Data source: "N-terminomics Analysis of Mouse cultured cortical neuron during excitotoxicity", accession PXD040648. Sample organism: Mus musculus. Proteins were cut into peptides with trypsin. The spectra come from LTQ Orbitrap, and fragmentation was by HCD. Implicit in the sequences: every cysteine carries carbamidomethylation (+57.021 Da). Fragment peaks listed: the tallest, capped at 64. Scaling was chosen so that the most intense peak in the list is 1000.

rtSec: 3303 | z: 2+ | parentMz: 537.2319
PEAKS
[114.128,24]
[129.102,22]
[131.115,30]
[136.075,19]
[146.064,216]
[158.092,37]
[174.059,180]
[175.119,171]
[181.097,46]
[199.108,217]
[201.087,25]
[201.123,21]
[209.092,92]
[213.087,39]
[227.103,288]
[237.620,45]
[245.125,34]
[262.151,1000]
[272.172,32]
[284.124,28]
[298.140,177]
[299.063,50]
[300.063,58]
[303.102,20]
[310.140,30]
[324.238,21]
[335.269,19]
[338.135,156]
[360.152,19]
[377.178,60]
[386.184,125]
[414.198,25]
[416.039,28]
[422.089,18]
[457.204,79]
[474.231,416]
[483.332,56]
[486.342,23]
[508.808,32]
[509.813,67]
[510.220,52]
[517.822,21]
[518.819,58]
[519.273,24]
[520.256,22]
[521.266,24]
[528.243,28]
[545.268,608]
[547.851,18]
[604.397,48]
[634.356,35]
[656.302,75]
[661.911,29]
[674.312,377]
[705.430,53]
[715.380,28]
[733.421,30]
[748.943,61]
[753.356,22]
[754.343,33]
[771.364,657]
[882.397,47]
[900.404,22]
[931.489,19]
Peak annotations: {"175.119": "y1 +R", "262.151": "y2 +S", "377.178": "y3 +D", "474.231": "y4 +P", "237.620": "y4(2+)", "545.268": "y5 +A", "674.312": "y6 +E", "771.364": "y7 +P", "386.184": "y7(2+)", "900.404": "y8 +E", "174.059": "b1 +[Acetyl]-M", "303.102": "b2 +E", "158.092": "y1-NH3", "245.125": "y2-NH3", "360.152": "y3-NH3", "457.204": "y4-NH3", "528.243": "y5-NH3", "656.302": "y6-H2O", "753.356": "y7-H2O", "754.343": "y7-NH3", "882.397": "y8-H2O", "146.064": "a1", "199.108": "int EP-CO", "201.087": "int EA", "209.092": "int EP-H2O", "213.087": "int PD", "227.103": "int EP", "284.124": "int APD", "298.140": "int PEA", "510.220": "int PEAPD"}
Sequences that fit:
1. [Acetyl]-MEPEAPDSR [high, 99%]
Formula: C43H68N12O18S; Calculated mass: 1072.4495 Da; Bond coverage: 8 of 8; From protein: RNA-binding protein Nova-2 (Nova2, A0A1W2P872); Species: Mus musculus